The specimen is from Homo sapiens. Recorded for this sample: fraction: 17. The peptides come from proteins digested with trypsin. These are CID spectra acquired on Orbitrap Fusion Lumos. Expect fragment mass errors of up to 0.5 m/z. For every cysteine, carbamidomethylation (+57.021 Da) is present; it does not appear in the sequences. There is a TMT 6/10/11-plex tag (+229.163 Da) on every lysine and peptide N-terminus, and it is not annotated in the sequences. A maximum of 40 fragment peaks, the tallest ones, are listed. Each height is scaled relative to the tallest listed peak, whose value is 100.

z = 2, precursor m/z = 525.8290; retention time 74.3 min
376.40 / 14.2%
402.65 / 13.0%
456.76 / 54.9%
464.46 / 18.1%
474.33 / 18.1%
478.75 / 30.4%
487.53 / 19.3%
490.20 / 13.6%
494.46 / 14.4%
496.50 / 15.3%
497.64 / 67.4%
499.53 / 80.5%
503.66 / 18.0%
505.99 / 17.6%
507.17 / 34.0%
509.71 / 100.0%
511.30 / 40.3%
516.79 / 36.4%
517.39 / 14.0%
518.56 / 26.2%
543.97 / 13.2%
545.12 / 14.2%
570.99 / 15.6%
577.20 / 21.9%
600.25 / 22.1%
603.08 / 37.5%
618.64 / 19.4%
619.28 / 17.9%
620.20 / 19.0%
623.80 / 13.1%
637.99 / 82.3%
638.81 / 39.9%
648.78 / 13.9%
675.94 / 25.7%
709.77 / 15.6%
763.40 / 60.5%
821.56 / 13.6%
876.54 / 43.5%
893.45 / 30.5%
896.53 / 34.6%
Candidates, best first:
1. IYAVSIR | 55%
2. YISGILR | 30%
3. LYAVVTR | 5%
Fragment assignments for the leading candidate: 474.33: y4, 516.79: precursor-H2O++, 545.12: y5, 577.20: b3, 763.40: b5, 876.54: b6